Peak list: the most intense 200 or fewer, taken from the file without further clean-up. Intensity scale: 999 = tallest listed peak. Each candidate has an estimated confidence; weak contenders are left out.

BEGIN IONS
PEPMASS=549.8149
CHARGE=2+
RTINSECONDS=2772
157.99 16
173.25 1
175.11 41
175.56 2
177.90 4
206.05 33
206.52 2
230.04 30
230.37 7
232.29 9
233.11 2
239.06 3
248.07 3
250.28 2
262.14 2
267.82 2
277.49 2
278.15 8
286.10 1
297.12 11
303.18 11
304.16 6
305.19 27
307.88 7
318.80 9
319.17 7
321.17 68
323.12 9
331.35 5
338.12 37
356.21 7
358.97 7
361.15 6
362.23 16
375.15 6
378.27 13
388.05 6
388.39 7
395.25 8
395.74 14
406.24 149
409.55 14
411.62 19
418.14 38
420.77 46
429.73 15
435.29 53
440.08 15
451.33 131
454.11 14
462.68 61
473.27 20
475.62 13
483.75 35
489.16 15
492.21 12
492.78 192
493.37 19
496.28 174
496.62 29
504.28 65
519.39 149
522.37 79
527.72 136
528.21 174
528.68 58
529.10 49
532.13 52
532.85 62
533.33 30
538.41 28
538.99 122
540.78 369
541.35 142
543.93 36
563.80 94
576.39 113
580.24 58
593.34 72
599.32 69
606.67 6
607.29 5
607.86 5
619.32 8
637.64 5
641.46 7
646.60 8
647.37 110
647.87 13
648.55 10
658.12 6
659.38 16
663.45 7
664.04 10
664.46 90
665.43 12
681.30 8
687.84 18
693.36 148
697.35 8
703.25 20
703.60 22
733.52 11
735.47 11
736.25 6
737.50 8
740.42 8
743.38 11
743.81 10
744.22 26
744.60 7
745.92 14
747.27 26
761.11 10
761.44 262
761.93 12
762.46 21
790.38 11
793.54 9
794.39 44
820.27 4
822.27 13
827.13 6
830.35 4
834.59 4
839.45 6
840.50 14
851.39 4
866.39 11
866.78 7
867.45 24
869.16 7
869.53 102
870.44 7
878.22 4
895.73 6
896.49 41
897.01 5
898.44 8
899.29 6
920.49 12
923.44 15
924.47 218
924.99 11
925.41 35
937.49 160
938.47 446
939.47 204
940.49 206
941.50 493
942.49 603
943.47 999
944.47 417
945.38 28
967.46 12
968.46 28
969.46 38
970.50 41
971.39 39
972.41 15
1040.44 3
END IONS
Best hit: (+304.21)-TLGANYR
Probability: 0.99
Mods: a TMTpro tag on the N-terminus | Elemental formula: C42[13C]7H80N12[15N]2O14 | Error: -0.1 ppm | Explained intensity: 20% | Backbone bonds with an ion: 6 of 6 | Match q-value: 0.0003 | From protein: Putative secreted protein (KY5_6592c, A0A291QIJ2) | Position in protein: 88-94 | Neutral mass: 1097.615 Da | Order not shown by the fragments: none
Peak annotations:
- y1, 175.11
- y2, 338.12
- y5, 580.24
- y6, 693.36
- b1, 406.24
- b2, 519.39
- b3, 576.39
- b4, 647.37
- b5, 761.44
- b6, 924.47
- y2-NH3, 321.17
- a6, 896.49
- precursor-H2O(2+), 540.78

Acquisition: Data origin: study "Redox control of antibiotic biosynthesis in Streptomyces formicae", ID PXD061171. The biological material was derived from Streptomyces formicae. Recorded for this sample: material: whole-cell biomass; medium: SFM agar; time: 5 days growth. Enzyme: trypsin. Mass spectrometer: Orbitrap Eclipse. Fragmentation method: CID. Fragments were measured at unit resolution, so match them within 0.5 m/z.